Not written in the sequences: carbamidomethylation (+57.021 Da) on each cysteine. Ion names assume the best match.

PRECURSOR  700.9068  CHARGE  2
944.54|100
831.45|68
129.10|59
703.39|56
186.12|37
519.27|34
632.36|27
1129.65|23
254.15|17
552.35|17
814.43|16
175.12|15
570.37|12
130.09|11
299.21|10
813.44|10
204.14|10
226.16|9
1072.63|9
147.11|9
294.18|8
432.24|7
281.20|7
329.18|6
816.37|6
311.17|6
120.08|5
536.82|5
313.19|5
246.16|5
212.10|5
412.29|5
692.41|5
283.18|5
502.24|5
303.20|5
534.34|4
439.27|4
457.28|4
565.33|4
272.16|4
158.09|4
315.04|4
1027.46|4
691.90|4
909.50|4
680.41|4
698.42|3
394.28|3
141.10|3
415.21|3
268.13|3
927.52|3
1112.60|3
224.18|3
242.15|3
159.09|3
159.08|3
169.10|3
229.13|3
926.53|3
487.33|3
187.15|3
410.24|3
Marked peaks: 158.09 is y1-17, 159.08 is b2, 159.09 is imm. W, 175.12 is y1, 186.12 is internal GK, 229.13 is y2-17, 242.15 is internal LQ, 246.16 is y2, 254.15 is b3-18, 272.16 is b3, 299.21 is internal LGK, 311.17 is b4-18, 313.19 is internal LQA, 329.18 is b4, 412.29 is internal LGKL, 415.21 is y3-17, 432.24 is y3, 439.27 is b5-18, 457.28 is b5, 502.24 is y4-17, 519.27 is y4, 536.82 is y9^2, 552.35 is b6-18, 565.33 is y10^2, 570.37 is b6, 632.36 is y5, 680.41 is b7-18, 691.90 is precursor-18^2, 692.41 is precursor-18^2 M+1, 698.42 is b7, 703.39 is y6, 813.44 is y7-18, 814.43 is y7-17, 831.45 is y7, 926.53 is y8-18, 927.52 is y8-17, 944.54 is y8, 1072.63 is y9, 1129.65 is y10
Leading candidate: GTLGKLQAISWAR
Match confidence: 99%
Mods: none
Elemental formula: C63H105N19O17
Error: +3.9 ppm
Explained intensity: 75%
Source protein: CTP synthase 2 (CTPS2, Q9NRF8)
Taxon: Homo sapiens
Neutral mass: 1399.799 Da
Residues whose order the peaks leave open: G1-T2

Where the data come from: The origin of the sample is Homo sapiens. Protease used: trypsin. Ion dissociation was performed by HCD.